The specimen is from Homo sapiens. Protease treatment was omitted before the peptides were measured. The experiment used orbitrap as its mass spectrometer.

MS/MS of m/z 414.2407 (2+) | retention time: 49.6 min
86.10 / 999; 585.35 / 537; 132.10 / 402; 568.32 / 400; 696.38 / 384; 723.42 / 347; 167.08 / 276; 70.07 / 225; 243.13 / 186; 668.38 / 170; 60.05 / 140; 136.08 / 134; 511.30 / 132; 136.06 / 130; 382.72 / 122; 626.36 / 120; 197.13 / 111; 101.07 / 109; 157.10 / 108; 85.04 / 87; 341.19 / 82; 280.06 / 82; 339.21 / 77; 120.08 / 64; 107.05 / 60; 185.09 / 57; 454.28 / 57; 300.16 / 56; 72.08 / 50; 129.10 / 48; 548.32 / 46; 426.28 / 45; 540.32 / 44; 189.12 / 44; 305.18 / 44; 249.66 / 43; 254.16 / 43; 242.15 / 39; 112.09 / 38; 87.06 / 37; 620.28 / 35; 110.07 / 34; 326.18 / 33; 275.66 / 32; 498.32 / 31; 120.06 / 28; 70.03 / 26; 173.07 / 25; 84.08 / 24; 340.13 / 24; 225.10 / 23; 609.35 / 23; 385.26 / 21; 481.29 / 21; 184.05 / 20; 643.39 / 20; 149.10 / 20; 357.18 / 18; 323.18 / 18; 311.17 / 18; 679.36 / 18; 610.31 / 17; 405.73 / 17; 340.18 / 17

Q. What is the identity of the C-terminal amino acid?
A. L/I, that is, leucine or isoleucine.

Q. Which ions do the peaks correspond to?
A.
m/z 60.05: a1
m/z 70.07: imm(P)
m/z 86.10: imm(L/I)
m/z 101.07: imm(Q)
m/z 112.09: imm(R-NH3)
m/z 132.10: y1
m/z 157.10: a2
m/z 167.08: b2-H2O
m/z 185.09: b2
m/z 242.15: y2-H2O
m/z 243.13: y2-NH3
m/z 254.16: int. PR
m/z 275.66: b6-H2O++
m/z 300.16: y3-NH3
m/z 323.18: b3-H2O
m/z 340.18: b7-NH3++
m/z 341.19: b3
m/z 357.18: y4-NH3
m/z 405.73: precursor-NH3++
m/z 426.28: a4
m/z 454.28: b4
m/z 481.29: int. PRLGG
m/z 511.30: b5
m/z 540.32: a6
m/z 568.32: b6
m/z 609.35: int. PRLGGQ
m/z 626.36: y6-NH3
m/z 643.39: y6
m/z 668.38: a7
m/z 696.38: b7
m/z 723.42: y7-NH3

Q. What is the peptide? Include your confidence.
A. {"SPRLGGQL": "99%"}

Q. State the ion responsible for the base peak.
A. m/z 86.10 is labelled imm(L/I), which refers to the immonium ion of leucine or isoleucine.

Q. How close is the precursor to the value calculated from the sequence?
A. The expected m/z is 414.2403, making the error +0.9 ppm.

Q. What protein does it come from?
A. Pleckstrin homology-like domain family B member 1 (PHLDB1, Q86UU1), residues 349 to 356.